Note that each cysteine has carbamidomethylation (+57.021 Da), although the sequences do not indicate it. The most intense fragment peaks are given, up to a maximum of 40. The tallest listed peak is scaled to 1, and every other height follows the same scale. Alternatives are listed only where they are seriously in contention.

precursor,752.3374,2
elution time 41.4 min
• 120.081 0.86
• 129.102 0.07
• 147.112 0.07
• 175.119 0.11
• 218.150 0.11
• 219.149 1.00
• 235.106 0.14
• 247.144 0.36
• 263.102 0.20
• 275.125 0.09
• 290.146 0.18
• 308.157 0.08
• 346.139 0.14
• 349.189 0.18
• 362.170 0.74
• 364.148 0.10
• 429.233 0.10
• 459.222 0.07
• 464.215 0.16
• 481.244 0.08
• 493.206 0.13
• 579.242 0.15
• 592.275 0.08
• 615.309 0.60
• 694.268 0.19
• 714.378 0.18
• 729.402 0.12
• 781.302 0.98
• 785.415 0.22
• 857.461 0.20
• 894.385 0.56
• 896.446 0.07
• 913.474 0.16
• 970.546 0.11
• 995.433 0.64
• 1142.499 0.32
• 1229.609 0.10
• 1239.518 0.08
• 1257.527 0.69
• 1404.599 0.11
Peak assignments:
147.112	y1
218.150	y2
349.189	y3
464.215	y4
579.242	y5
694.268	y6
781.302	y7
894.385	y8
995.433	y9
1142.499	y10
1257.527	y11
1404.599	y12
247.144	b2
362.170	b3
129.102	y1-H2O
1239.518	y11-H2O
592.275	b5-H2O
219.149	a2
235.106	int(FD-CO)
263.102	int(FD)
346.139	int(DFT-H2O)
364.148	int(DFT)
120.081	imm F
Proposed sequence: VFDFTISDDDMAK (99%)
Modifications: none
Explained intensity: 75%
Bond coverage: 12 of 12
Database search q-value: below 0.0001
Taxon: Nezara viridula

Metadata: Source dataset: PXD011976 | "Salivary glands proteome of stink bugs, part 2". Material from Nezara viridula was analysed. Recorded for this sample: material: salivary glands; sex and stage: mature female; extract: soluble protein extract, trypsin digest. For digestion, trypsin was used. The measurements were made on Q Exactive Plus.